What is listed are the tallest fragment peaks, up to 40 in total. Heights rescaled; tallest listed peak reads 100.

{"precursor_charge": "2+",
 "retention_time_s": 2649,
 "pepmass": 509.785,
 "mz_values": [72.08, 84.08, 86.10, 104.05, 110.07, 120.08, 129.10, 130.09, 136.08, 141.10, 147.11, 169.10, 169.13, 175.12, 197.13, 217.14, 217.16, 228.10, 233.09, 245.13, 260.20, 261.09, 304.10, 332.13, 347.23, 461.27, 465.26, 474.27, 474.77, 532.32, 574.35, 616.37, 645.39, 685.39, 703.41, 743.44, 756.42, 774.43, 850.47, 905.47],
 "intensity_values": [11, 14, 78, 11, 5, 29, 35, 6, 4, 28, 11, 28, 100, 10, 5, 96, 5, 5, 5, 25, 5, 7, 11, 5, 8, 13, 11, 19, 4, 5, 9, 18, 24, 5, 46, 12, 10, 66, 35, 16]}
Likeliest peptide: LMEAINSLK (good); or LMEAINSIK (speculative)
These differ only by I and L, which have the same mass.
PTMs: none | Elemental formula: C44H79N11O14S | Monoisotopic mass: 1017.5529 Da | Share of listed intensity explained: 53% | Bond coverage: 8 of 8 | Observed mass: 1017.555 Da
Identified fragments for the leading candidate: 84.08: immonium K-NH3 | 86.10: immonium L/I | 104.05: immonium M | 129.10: y1-H2O | 130.09: y1-NH3 | 147.11: y1 | 217.14: a2 | 233.09: ME-CO internal | 245.13: b2 | 260.20: y2 | 261.09: ME internal | 332.13: MEA internal | 347.23: y3 | 461.27: y4 | 574.35: y5 | 645.39: y6 | 756.42: y7-H2O | 774.43: y7 | 905.47: y8

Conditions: The sample was sourced from Maribacter sp. MAR_2009_72. Experimental condition: strain: MAR_2009_72 (DSM 29384); material: cells; medium: HaHa_100V with 0.3 g/L casamino acids; treatment: galactose; dose: 2 g/L; time: harvest at OD600 0.25. Digestion protease: trypsin. Tandem mass spectra were obtained on Q Exactive HF by means of HCD fragmentation.